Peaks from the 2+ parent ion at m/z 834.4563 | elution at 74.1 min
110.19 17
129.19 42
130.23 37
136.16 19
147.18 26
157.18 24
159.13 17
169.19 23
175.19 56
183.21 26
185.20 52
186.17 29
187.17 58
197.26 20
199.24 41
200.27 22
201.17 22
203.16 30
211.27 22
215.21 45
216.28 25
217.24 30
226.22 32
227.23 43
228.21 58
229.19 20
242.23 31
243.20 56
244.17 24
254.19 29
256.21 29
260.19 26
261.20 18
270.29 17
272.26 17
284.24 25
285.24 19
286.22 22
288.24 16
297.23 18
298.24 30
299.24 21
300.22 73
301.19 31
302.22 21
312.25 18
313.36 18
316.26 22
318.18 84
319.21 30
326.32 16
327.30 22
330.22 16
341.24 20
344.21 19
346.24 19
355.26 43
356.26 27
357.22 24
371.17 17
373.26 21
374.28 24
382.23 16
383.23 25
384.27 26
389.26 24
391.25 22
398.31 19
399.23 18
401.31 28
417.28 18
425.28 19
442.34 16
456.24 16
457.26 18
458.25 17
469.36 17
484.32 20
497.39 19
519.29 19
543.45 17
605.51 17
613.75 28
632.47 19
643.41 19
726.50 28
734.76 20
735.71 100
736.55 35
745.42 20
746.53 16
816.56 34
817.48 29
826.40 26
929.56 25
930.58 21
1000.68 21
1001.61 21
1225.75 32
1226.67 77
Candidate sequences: {"LNAGSPGAALALLQSER": "firm, 99%"}
Modified residues: none; Calculated mass: 1666.9002 Da; Error: -1.3 ppm
Fragment assignments: y1-H2O = 157.18; y1 = 175.19; b2-NH3 = 211.27; b2 = 228.21; y2-H2O = 286.22; y3-H2O = 373.26; y3 = 391.25; b5-H2O = 425.28; y4 = 519.29; y5 = 632.47; y6 = 745.42; y7 = 816.56; y8 = 929.56; y9 = 1000.68; y12 = 1225.75

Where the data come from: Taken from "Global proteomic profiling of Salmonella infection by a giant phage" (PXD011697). Recorded for this sample: organism: Salmonella enterica serovar Typhimurium; material: cells; medium: M9CA medium with glucose. Digestion of the proteins employed trypsin. Spectra from Orbitrap Fusion Lumos. The fragment scans are low resolution (about ±0.5 m/z).